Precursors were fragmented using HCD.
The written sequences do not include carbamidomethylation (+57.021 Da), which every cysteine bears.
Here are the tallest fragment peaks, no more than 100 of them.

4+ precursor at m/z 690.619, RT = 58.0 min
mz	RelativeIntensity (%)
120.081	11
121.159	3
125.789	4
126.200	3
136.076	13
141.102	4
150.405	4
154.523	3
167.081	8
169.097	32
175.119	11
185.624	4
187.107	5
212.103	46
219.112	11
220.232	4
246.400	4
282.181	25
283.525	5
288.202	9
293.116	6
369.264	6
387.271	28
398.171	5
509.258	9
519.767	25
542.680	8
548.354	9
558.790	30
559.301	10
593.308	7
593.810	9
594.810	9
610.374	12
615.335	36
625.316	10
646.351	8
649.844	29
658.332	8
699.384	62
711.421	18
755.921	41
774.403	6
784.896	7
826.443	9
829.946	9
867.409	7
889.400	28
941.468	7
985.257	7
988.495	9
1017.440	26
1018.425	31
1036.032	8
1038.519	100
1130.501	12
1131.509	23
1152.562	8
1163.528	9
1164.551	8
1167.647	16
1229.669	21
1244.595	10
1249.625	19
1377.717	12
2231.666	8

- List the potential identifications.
  KFRENVQDVLPALPNPDDYFLLR
ID confidence: 99%
Alternatives: none found

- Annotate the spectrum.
  175.12 [y_1+] | 288.20 [y_2+] | 548.35 [y_4+] | 711.42 [y_5+] | 826.44 [y_6+] | 941.47 [y_7+] | 1038.52 [y_8+] | 519.77 [y_8++] | 1152.56 [y_9+] | 1249.63 [y_10+] | 625.32 [y_10++] | 509.26 [b_8++] | 558.79 [b_9++] | 1229.67 [b_10+] | 615.34 [b_10++] | 699.38 [b_12++] | 755.92 [b_13++] | 658.33 [b_5-NH3+] | 141.10 [internal-PA-CO] | 169.10 [internal-PA] | 212.10 [internal-PN] | 282.18 [internal-LPA] | 120.08 [immonium F] | 136.08 [immonium Y]

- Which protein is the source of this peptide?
  SEC14-like protein 2 (SEC14L2, O76054), residues 18 to 40 (other genes whose proteins hold it: 1).

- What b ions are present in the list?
  b8, b9, b10, b12 and b13.